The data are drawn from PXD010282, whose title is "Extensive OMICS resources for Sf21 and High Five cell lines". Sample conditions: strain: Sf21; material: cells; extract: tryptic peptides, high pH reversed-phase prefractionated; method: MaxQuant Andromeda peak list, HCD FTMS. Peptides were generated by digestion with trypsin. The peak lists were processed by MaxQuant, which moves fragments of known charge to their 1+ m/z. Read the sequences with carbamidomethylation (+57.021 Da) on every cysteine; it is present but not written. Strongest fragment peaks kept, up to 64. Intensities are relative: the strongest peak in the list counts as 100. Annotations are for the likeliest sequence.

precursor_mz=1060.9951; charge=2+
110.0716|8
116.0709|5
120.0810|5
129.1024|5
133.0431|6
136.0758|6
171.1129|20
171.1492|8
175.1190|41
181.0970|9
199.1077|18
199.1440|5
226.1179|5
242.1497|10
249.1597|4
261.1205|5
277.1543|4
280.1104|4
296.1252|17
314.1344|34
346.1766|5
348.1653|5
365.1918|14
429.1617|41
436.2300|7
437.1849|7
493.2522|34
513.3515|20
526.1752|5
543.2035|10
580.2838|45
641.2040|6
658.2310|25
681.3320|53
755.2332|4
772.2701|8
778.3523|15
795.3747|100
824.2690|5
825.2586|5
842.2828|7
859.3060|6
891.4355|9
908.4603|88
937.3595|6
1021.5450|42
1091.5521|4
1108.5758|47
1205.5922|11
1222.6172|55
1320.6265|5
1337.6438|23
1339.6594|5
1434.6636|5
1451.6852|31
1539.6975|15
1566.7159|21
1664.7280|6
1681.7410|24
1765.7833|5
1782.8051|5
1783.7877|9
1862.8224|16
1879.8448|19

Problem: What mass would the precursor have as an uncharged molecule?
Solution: By the relation M = (m/z − 1.00728) × 2, M is 2119.976 Da.

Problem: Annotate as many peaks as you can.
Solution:
  171.1129 int. GL
  175.1190 y1
  181.0970 int. PT-H2O
  199.1077 int. PT
  242.1497 b3
  296.1252 int. PTD-H2O
  314.1344 int. PTD
  348.1653 y2-NH3
  365.1918 y2
  429.1617 int. PTDD
  436.2300 y3
  493.2522 y4
  543.2035 int. PTDDN
  580.2838 y5
  658.2310 int. PTDDND
  681.3320 y6
  778.3523 y7-NH3
  795.3747 y7
  891.4355 y8-NH3
  908.4603 y8
  1021.5450 y9
  1091.5521 y10-NH3
  1108.5758 y10
  1205.5922 y11-NH3
  1222.6172 y11
  1320.6265 y12-NH3
  1337.6438 y12
  1434.6636 y13-NH3
  1451.6852 y13
  1566.7159 y14
  1664.7280 y15-NH3
  1681.7410 y15
  1782.8051 y16
  1783.7877 y16 13C
  1862.8224 y17-NH3
  1879.8448 y17

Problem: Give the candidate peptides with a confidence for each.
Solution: AGLPTDDNDNSLLNTSGAW[Trp->Kynurenin]R
ID confidence: 0.90
Could also be: none found

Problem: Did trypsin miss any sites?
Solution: None.

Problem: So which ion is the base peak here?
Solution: Assignment for m/z 795.3747: y7, i.e. the last 7 residues (NTSGAWR), charge 1+.

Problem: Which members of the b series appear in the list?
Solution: b3.

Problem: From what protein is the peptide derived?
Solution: Nuclear pore complex protein Nup205 (LOC118262744, A0A9R0CV45, Spodoptera frugiperda), residues 1829 to 1848; number of other genes with the same peptide: 2.